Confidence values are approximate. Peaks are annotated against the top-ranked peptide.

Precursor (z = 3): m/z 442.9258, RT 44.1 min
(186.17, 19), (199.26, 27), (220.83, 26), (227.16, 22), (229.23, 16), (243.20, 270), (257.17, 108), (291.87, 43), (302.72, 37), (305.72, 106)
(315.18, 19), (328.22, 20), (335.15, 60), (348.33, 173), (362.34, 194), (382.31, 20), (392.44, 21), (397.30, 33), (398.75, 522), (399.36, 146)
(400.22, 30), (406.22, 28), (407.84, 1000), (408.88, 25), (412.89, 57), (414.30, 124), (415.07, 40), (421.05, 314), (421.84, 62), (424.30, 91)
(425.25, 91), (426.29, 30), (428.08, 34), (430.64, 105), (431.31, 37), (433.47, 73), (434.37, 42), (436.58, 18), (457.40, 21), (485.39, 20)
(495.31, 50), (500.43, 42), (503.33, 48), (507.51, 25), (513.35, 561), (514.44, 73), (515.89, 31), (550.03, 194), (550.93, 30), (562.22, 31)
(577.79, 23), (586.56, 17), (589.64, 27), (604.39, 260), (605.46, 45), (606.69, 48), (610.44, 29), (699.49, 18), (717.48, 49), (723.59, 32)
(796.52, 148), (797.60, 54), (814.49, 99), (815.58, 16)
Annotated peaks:
mz,ion
503.33,y4
604.39,y5
717.48,y6
814.49,y7
407.84,y7++
457.40,y8++
424.30,y11+++
186.17,b2
414.30,b4
513.35,b5
257.17,b5++
610.44,b6
305.72,b6++
723.59,b7
362.34,b7++
412.89,b8++
243.20,y2-NH3
398.75,y7-H2O++
397.30,b4-NH3
495.31,b5-H2O
796.52,y7-H2O or a8
514.44,b5 M+1
605.46,y5 M+1
815.58,y7 M+1
Shortlist:
- GKDIVPLTENIK 99%
Modified residues: none | Theoretical neutral mass: 1325.7555 Da | Explained intensity: 65% | Backbone bonds with an ion: 7 of 11 | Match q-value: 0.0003 | Order not shown by the fragments: D3-I4, E9-K12

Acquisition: Derived from Clostridioides difficile 050-P50-2011. Experimental condition: material: cells (cytoplasmic proteome); genotype: wild type; treatment: low iron; dose: 0.2 µM iron; time: exponential growth phase; medium: Clostridium difficile minimal medium (CDMM). The proteins had been digested by trypsin. Peptides were fragmented with CID and the spectra were recorded on LTQ Orbitrap Elite. Fragment masses are of low resolution, good to about 0.5 m/z.